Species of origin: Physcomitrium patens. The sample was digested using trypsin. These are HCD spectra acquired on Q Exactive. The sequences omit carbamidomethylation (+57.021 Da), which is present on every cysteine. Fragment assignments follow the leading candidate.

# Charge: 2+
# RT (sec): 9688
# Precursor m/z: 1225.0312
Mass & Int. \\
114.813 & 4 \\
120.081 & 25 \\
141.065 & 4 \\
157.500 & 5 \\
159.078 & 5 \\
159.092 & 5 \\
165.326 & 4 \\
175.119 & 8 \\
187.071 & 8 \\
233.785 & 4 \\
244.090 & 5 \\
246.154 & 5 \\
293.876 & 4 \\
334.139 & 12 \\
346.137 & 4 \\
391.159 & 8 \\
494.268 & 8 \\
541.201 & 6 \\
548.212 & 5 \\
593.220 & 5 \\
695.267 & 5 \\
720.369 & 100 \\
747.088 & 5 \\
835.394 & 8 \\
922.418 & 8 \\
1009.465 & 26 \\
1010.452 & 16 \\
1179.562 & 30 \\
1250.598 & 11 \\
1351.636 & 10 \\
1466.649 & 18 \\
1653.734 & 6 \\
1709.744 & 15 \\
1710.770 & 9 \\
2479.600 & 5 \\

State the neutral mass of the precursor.
From (m/z − 1.00728) × 2 we get 2448.048 Da.

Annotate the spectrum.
{"y1": 175.119, "y2": 246.154, "y4": 494.268, "y6": 720.369, "y7": 835.394, "y8": 922.418, "y9": 1009.465, "y11": 1179.562, "y12": 1250.598, "y13": 1351.636, "y14": 1466.649, "y16": 1709.744, "b2": 187.071, "b3": 334.139, "a2": 159.078, "internal AGD": 244.090, "internal FAGD": 391.159, "immonium F": 120.081, "immonium W": 159.092}

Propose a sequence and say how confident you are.
GEFAGDYGWDTAGLSSDPETFAR
Certainty: high, 99%

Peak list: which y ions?
y1, y2, y4, y6, y7, y8, y9, y11, y12, y13, y14 and y16.